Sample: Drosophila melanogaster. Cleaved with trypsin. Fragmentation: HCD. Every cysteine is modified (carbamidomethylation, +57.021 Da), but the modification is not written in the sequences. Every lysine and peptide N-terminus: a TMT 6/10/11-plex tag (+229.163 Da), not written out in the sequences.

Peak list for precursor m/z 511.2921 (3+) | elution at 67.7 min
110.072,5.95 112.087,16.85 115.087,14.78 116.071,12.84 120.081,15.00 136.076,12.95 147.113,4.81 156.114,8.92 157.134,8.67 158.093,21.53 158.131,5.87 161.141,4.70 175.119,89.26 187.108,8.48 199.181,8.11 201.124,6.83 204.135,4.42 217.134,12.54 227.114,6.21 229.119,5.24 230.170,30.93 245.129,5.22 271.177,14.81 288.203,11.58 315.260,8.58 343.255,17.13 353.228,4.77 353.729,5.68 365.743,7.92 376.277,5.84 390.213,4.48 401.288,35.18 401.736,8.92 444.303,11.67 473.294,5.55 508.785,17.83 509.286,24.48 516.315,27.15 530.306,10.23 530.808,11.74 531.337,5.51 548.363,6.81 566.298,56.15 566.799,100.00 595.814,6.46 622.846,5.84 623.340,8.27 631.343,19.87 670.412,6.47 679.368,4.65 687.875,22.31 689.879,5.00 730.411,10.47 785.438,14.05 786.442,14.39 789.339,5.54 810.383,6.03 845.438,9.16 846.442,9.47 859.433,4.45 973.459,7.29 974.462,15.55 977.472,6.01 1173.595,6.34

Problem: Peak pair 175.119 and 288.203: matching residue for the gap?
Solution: Taking the difference yields 113.084, in agreement with leucine or isoleucine (L/I), residue mass 113.084.

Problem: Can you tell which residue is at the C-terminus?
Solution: Arginine, i.e. R.

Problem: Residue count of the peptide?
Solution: A total of 11 residues.

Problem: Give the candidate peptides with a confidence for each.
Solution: ITSRDVDDLLR
Est. probability: 99%
Not ruled out: none found

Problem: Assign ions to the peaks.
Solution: 112.087 [immonium R-NH3], 158.093 [y1-NH3+], 175.119 [y1+], 201.124 [DL-CO internal], 229.119 [DL internal], 230.170 [tag ion], 271.177 [y2-NH3+], 288.203 [y2+], 315.260 [a1+], 343.255 [b1+], 401.288 [y3+], 401.736 [b5++], 444.303 [b2+], 508.785 [b7++], 516.315 [y4+], 531.337 [b3+], 566.298 [b8++], 622.846 [b9++], 631.343 [y5+], 670.412 [b4-NH3+], 730.411 [y6+], 785.438 [b5-NH3+], 845.438 [y7+], 846.442 [y7+ isotope]

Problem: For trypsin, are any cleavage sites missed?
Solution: Cleavage was missed after R4, for a total of 1.